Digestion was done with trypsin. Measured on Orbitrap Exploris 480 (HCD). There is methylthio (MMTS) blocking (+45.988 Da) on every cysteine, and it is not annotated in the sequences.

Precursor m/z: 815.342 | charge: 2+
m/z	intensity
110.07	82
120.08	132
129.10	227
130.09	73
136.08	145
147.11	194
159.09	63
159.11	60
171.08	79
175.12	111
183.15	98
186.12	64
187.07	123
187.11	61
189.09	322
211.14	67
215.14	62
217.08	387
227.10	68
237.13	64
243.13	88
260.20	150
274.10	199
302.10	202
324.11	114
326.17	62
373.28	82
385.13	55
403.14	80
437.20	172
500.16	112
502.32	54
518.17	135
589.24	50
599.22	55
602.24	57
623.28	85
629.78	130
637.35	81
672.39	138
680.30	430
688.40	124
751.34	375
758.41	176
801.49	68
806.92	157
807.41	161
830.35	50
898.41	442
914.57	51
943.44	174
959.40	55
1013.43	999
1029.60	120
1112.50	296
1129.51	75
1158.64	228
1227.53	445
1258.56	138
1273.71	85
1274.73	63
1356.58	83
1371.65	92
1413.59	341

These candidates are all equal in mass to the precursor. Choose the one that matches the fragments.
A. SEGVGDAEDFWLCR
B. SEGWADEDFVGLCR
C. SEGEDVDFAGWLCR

Selected: C, SEGEDVDFAGWLCR. Matches among the b and y ions: 8 for A, 7 for B and 16 for C.

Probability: 99%
Matched peaks:
y1 175.12
y2 324.11
y3 437.20
y4 623.28
y5 680.30
y6 751.34
y7 898.41
y8 1013.43
y9 1112.50
y10 1227.53
y11 1356.58
y12 1413.59
b2 217.08
b3 274.10
b4 403.14
b5 518.17
b4-H2O 385.13
b5-H2O 500.16
a2 189.09
EG internal 187.07
GED internal 302.10
imm F 120.08
imm W 159.09